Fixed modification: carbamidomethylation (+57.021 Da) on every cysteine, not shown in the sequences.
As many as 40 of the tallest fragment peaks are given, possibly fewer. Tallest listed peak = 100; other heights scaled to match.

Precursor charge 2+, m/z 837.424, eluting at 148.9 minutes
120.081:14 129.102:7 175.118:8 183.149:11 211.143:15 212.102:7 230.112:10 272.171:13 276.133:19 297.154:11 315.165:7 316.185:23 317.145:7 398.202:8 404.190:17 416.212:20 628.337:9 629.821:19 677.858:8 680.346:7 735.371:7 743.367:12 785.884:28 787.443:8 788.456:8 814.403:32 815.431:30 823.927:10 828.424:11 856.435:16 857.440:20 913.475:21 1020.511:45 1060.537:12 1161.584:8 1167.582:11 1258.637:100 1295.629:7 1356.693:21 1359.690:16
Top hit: VSQTPTFVADENLPR 99%
Theoretical neutral mass: 1672.8420 Da | Matched intensity: 58% | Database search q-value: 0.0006 | Observed mass: 1672.833 Da | Order not shown by the fragments: V1-Q3, E11-L13
Peak labels: y(11) = 1258.637; y(7) = 814.403; y(8) = 913.475; b(4) = 416.212; y(11)++ = 629.821; y(12) = 1359.690; internal LP = 211.143; immonium F = 120.081; y(2) = 272.171; y(6) = 743.367; y(9) = 1060.537; internal LP-CO = 183.149; precursor-H2O++ = 828.424; b(3)-H2O = 297.154; internal QT = 230.112; y(5) = 628.337; y(10) = 1161.584; y(1) = 175.118; b(4)-H2O = 398.202; internal SQT = 317.145; y(12)++ = 680.346; b(3) = 315.165; internal QT-H2O = 212.102; y(13)-H2O++ = 735.371

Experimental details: Sample details: organism: Synechococcus; treatment: cyanophage infection. Cleavage enzyme: trypsin. Instrument used: Q Exactive. Fragmentation used: HCD.